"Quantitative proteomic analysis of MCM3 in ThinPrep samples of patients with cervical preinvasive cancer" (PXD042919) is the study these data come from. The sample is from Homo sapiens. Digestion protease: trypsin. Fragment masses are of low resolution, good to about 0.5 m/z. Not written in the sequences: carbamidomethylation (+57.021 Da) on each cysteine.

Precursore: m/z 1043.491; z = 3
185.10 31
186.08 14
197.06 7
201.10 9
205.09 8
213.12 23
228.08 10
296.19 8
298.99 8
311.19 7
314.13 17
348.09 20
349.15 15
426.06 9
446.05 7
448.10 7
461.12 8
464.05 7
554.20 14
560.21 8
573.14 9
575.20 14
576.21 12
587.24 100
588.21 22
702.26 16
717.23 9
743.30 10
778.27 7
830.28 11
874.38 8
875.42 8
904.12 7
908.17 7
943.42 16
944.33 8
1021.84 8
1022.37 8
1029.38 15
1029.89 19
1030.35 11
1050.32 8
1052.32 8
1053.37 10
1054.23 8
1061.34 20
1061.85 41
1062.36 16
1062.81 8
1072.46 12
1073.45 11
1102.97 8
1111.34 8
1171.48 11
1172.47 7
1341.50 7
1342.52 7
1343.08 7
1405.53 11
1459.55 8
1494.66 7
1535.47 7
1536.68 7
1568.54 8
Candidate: IVTMDSNFVPVNDKYSM[Oxidation]VELQDPNSNR [99%]
Monoisotopic mass: 3127.4591 Da
Matched intensity: 48%
Bonds covered: 14 of 26
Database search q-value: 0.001
Protein: Alpha-2-macroglobulin-like protein 1 (A2ML1, A8K2U0)
Residues: 141-167
Taxon: Homo sapiens
Neutral mass: 3127.451 Da
Peak annotations:
185.10 31 a2
186.08 14 ?
197.06 7 ?
201.10 9 ?
205.09 8 ?
213.12 23 b2
228.08 10 ?
296.19 8 b3-H2O
298.99 8 ?
311.19 7 ?
314.13 17 b3
348.09 20 ?
349.15 15 ?
426.06 9 ?
446.05 7 ?
448.10 7 ?
461.12 8 ?
464.05 7 ?
554.20 14 ?
560.21 8 b5
573.14 9 ?
575.20 14 ?
576.21 12 ?
587.24 100 y5
588.21 22 y5 13C
702.26 16 y6
717.23 9 b13++
743.30 10 b7-H2O
778.27 7 ?
830.28 11 y7
874.38 8 ?
875.42 8 ?
904.12 7 ?
908.17 7 ?
943.42 16 y8
944.33 8 y8 13C
1021.84 8 ?
1022.37 8 ?
1029.38 15 b18++
1029.89 19 ?
1030.35 11 ?
1050.32 8 ?
1052.32 8 ?
1053.37 10 ?
1054.23 8 ?
1061.34 20 ?
1061.85 41 y18++
1062.36 16 ?
1062.81 8 ?
1072.46 12 y9
1073.45 11 ?
1102.97 8 ?
1111.34 8 ?
1171.48 11 y10
1172.47 7 y10 13C
1341.50 7 ?
1342.52 7 ?
1343.08 7 y23++
1405.53 11 y12
1459.55 8 ?
1494.66 7 ?
1535.47 7 ?
1536.68 7 ?
1568.54 8 y13